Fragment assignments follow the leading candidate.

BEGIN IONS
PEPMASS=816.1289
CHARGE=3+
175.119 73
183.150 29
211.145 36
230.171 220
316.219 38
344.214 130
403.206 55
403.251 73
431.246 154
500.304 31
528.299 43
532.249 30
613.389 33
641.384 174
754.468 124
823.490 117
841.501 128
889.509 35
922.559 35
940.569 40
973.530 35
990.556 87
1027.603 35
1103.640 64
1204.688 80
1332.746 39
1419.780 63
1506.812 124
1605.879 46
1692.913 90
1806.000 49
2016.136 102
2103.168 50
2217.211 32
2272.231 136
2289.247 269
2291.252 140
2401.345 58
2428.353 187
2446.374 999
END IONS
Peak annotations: 175.119 -> y1, 403.206 -> y3, 532.249 -> y4, 889.509 -> y5, 990.556 -> y6, 1103.640 -> y7, 1204.688 -> y8, 1332.746 -> y9, 1419.780 -> y10, 1506.812 -> y11, 1605.879 -> y12, 1692.913 -> y13, 1806.000 -> y14, 2016.136 -> y16, 2103.168 -> y17, 344.214 -> b1, 431.246 -> b2, 528.299 -> b3, 641.384 -> b4, 754.468 -> b5, 841.501 -> b6, 940.569 -> b7, 1027.603 -> b8, 973.530 -> y6-NH3, 823.490 -> b6-H2O, 922.559 -> b7-H2O, 316.219 -> a1, 403.251 -> a2, 500.304 -> a3, 613.389 -> a4, 2446.374 -> p, 183.150 -> PL-CO internal, 211.145 -> PL internal, 230.171 -> whole tag
Top hit: (tmt)-NSPLLSVSSQTITK(tmt)ENNR, 99%
Molecular formula: C98[13C]8H182N28[15N]2O35
Monoisotopic mass: 2445.3593 Da
Matched intensity: 81%
Bonds covered: 16 of 17
Observed mass: 2445.365 Da

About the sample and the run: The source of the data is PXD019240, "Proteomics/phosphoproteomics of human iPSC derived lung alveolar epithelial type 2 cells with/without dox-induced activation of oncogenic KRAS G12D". Species sampled: Homo sapiens. Human iPSC-derived alveolar epithelial type 2 cells (iAEC2s) engineered with a doxycycline-inducible oncogenic KRAS G12D cassette were used to model the earliest events of lung adenocarcinoma initiation. Dox-exposed and vehicle-exposed cells were compared by TMT-labelled deep proteomics and phosphoproteomics; all eight samples were pooled in one TMT set, so every run holds both conditions. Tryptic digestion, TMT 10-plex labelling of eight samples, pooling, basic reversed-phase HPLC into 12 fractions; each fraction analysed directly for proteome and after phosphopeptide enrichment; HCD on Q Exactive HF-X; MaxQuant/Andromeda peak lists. Sample conditions: strain: iPSC line with NKX2-1 GFP and SFTPC tdTomato reporters; material: iPSC-derived alveolar epithelial type 2 cells; genotype: doxycycline-inducible KRAS G12D in AAVS1; extract: whole proteome; tmt mix: doxycycline vs vehicle. Protein digestion was performed with trypsin. Which instrument? Q Exactive HF-X. The peak lists were processed by MaxQuant, which moves fragments of known charge to their 1+ m/z.